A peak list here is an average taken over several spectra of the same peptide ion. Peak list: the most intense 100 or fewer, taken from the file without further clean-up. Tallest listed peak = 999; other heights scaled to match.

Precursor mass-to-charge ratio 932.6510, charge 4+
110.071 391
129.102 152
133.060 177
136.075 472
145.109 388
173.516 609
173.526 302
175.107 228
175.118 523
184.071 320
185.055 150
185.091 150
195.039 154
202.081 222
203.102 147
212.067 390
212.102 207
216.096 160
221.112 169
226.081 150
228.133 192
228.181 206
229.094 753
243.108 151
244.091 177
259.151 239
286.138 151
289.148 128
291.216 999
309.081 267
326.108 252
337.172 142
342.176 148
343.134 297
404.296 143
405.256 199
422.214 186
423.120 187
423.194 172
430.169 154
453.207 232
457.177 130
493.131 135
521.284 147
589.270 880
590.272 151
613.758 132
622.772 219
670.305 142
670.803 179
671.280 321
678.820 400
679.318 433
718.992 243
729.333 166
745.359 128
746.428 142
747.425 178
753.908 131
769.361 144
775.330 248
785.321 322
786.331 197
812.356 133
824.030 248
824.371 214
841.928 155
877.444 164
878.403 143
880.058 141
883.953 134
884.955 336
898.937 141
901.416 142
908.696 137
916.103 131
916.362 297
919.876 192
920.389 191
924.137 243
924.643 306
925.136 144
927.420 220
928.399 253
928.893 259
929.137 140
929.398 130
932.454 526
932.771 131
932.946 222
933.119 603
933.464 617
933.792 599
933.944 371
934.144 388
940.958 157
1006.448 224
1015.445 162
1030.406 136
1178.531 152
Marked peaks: 175.118 (y(1) +R) | 453.207 (y(3) +YD) | 671.280 (y(5) +SM) | 785.321 (y(6) +N) | 916.362 (y(7) +M) | 1030.406 (y(8) +N) | 259.151 (b(1) +(itraq4)-N) | 898.937 (b(13)^2) | 718.992 (b(16)^3 +EDN) | 1178.531 (b(18)^2 +SN) | 824.030 (b(19)^3 +N) | 928.399 (parent-NH3^4) | 136.075 (Imm-Y) | 145.109 (cleaved tag) | 786.331 (y(6) isotope) | 824.371 (b(19)^3 isotope)
Best match: (itraq4)-NSSK(itraq4)YNGLEERDDEDNSNNNNNMNSMYDR - probable
Monoisotopic mass: 3726.5750 Da | Explained intensity: 18% | Order taken from the database: S2-D13, E14-N16, S17-N18, S25-M26, Y27-D28

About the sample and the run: The biological material was derived from Plasmodium falciparum. The technique used to fragment the peptides was HCD.